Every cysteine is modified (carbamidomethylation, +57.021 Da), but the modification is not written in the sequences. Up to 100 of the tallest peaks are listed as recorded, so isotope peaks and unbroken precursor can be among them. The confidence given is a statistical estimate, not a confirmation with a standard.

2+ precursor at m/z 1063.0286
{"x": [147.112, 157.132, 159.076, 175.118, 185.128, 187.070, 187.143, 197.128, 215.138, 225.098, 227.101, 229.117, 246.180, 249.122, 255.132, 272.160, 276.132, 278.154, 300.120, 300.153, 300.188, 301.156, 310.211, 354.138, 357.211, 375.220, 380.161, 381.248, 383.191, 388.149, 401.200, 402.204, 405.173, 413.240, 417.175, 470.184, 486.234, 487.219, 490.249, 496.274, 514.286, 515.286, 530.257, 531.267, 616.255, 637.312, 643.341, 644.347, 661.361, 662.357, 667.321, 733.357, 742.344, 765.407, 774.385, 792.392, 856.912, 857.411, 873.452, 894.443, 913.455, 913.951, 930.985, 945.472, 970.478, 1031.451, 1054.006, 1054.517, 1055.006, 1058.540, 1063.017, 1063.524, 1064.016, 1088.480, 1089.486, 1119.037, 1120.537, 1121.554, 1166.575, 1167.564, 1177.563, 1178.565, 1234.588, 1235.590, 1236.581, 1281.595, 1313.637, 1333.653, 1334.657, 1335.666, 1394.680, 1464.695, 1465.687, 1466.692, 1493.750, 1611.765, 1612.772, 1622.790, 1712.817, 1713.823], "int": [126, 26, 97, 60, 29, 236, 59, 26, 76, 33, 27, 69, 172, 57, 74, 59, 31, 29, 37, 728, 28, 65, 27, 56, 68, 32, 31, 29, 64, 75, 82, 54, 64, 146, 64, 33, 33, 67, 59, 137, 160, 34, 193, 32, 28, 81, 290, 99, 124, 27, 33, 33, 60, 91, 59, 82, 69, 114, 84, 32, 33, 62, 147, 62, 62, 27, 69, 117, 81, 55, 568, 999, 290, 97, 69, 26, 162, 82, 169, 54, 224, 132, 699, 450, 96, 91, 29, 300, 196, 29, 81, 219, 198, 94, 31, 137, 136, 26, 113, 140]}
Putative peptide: DALLTFMVGGPEEKFDEVK
Assignment confidence: secure
Alternative assignments: nothing close
Mods: none | Calculated mass: 2124.0449 Da | Cleavages seen: 16 of 18 | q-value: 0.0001 | From protein: 3-hydroxyisobutyrate dehydrogenase, mitochondrial (TRIADDRAFT_50898, B3S8J7) | Residues the ladder does not order: D1-A2, P11-E12
Peak identities: {"147.112": "y1", "157.132": "internal-AL-CO", "159.076": "a2", "185.128": "internal-AL", "187.070": "b2", "187.143": "internal-LT-CO", "197.128": "internal-LT-H2O", "215.138": "internal-LT", "227.101": "internal-PE", "229.117": "internal-EV", "246.180": "y2", "249.122": "internal-TF", "272.160": "a3", "300.153": "b3", "301.156": "b3 M+1", "357.211": "y3-H2O", "375.220": "y3", "380.161": "internal-TFM", "413.240": "b4", "490.249": "y4", "496.274": "b5-H2O", "514.286": "b5", "515.286": "b5 M+1", "637.312": "y5", "643.341": "b6-H2O", "644.347": "b6-H2O M+1", "661.361": "b6", "667.321": "y12++", "765.407": "y6", "774.385": "b7-H2O", "792.392": "b7", "856.912": "y15++", "857.411": "y15++ M+1", "873.452": "b8-H2O", "894.443": "y7", "913.455": "y16++", "913.951": "y16++ M+1", "1054.006": "p-H2O++", "1054.517": "p-NH3++", "1063.017": "p++", "1063.524": "p++ M+1", "1120.537": "y9", "1177.563": "y10", "1178.565": "y10 M+1", "1234.588": "y11", "1235.590": "y11 M+1", "1333.653": "y12", "1334.657": "y12 M+1", "1335.666": "y12 M+2", "1464.695": "y13", "1465.687": "y13 M+1", "1466.692": "y13 M+2", "1611.765": "y14", "1612.772": "y14 M+1", "1712.817": "y15", "1713.823": "y15 M+1"}

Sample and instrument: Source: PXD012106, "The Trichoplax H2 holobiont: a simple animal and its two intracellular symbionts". Organism of origin: Trichoplax sp. H2. Sample details: material: whole animals. The proteins underwent trypsin digestion. The spectra come from Q Exactive, and fragmentation was by HCD.